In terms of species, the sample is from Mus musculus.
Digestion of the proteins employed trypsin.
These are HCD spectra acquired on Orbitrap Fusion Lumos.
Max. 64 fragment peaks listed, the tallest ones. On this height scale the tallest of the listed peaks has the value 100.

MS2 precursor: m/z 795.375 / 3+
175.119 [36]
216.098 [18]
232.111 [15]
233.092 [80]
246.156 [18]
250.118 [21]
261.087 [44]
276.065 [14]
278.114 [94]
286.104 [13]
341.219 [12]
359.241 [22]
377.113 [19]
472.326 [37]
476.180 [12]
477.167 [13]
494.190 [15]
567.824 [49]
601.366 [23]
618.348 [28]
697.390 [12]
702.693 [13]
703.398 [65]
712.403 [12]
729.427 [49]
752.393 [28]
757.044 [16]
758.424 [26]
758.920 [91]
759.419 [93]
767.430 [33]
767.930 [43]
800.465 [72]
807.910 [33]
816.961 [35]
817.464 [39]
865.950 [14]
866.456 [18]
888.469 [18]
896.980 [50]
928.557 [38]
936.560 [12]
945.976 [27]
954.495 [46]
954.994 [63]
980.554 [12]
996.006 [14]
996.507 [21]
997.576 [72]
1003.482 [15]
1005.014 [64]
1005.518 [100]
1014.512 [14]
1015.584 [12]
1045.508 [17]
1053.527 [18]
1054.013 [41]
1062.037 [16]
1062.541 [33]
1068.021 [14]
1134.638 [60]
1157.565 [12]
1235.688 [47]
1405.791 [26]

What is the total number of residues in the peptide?
Number of residues: 20.

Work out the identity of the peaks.
y_1 +R at 175.119 | y_2 +A at 246.156 | y_3 +L at 359.241 | y_4 +I at 472.326 | y_5 +E at 601.366 | y_6 +Q at 729.427 | y_7 +A at 800.465 | y_8 +K at 928.557 | y_13^2+ at 752.393 | y_15^2+ +VQ at 865.950 | y_16^2+ +C(+57.02) at 945.976 | y_17^2+ +D at 1003.482 | y_18^2+ +T at 1054.013 | b_2 +YN at 278.114 | b_4 +TD at 494.190 | y_6-17 at 712.403 | y_9-98 at 997.576 | y_10-98 at 1134.638 | y_10-98^2+ at 567.824 | y_11-98 at 1235.688 | y_11-98^2+ at 618.348 | y_13-98 at 1405.791 | y_13-98^2+ at 703.398 | y_14-98^2+ at 767.430 | y_14-17^2+ at 807.910 | y_15-98^2+ at 816.961 | y_16-98^2+ at 896.980 | y_17-98^2+ at 954.495 | y_18-98^2+ at 1005.014 | y_19-98^2+ at 1062.037 | b_2-17 at 261.087 | b_4-18 at 476.180 | b_4-17 at 477.167 | a_2 at 250.118 | int. NT at 216.098 | int. DC(+57.02) at 276.065 | int. TDC(+57.02) at 377.113 | y_14-98^2+ M+1 at 767.930 | y_15-98^2+ M+1 at 817.464 | y_15^2+ M+1 at 866.456 | y_17-98^2+ M+1 at 954.994 | y_18-98^2+ M+1 at 1005.518 | y_19-98^2+ M+1 at 1062.541

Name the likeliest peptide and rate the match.
YNTDC(+57.02)VQGLTHS(+79.97)KAQEILAR
Reliability: 99%

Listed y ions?
y1, y2, y3, y4, y5, y6, y7, y8, y13, y15, y16, y17 and y18.

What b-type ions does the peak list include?
b2 and b4.